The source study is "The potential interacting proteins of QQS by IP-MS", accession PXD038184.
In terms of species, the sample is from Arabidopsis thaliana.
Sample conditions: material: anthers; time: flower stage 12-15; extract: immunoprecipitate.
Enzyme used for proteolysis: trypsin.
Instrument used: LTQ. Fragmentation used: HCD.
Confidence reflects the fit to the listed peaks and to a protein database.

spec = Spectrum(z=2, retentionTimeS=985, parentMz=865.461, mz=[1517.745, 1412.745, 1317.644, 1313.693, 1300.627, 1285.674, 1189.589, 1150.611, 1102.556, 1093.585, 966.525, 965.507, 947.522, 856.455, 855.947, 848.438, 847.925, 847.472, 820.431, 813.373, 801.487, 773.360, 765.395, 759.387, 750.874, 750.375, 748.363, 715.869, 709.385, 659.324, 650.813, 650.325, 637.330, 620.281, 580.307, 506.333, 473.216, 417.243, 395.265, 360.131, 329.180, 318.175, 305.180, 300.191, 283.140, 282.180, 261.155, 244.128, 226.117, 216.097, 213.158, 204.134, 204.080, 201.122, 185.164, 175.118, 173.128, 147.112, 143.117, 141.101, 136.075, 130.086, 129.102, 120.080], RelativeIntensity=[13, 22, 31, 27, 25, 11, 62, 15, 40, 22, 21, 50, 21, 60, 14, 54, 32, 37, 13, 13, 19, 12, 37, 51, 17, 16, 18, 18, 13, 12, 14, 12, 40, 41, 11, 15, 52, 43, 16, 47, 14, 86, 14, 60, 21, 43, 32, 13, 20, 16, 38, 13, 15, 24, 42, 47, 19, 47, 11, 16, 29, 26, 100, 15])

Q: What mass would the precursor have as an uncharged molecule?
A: The m/z less the proton mass (1.00728), all multiplied by 2, is 1728.907 Da.

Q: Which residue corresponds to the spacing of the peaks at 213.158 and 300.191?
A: Gap: 87.033 | Match: serine (S) | Residue mass: 87.032

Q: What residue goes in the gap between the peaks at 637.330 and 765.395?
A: Gap: 128.065 | Match: glutamine (Q) | Residue mass: 128.059

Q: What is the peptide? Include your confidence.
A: VLSIQSHTVQGYVGNK
Estimated confidence: 99%
Also possible: none found

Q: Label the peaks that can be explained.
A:
ion	m/z
y1	147.11
y2	261.16
y3	318.18
y4	417.24
y5	580.31
y6	637.33
y7	765.40
y9	965.51
y10	1102.56
y11	1189.59
y12	1317.64
y12 2+	659.32
y13 2+	715.87
y14	1517.75
y14 2+	759.39
b2	213.16
b3	300.19
b10	1093.59
b11	1150.61
b12	1313.69
b13	1412.75
y1-H2O	129.10
y1-NH3	130.09
y2-NH3	244.13
y7-NH3	748.36
y12-NH3	1300.63
y12-H2O 2+	650.33
y12-NH3 2+	650.81
y14-H2O 2+	750.38
y14-NH3 2+	750.87
b3-H2O	282.18
b4-H2O	395.27
b9-H2O	947.52
a2	185.16
a12	1285.67
precursor-H2O 2+	856.46
internal LS-CO	173.13
internal LS	201.12
internal QS	216.10
internal SIQ	329.18
Y immonium	136.08

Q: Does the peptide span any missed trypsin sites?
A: Missed cleavages: none.

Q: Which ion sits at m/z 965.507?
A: Peak m/z 965.507 -> y9: the last 9 residues (TVQGYVGNK), charge 1+.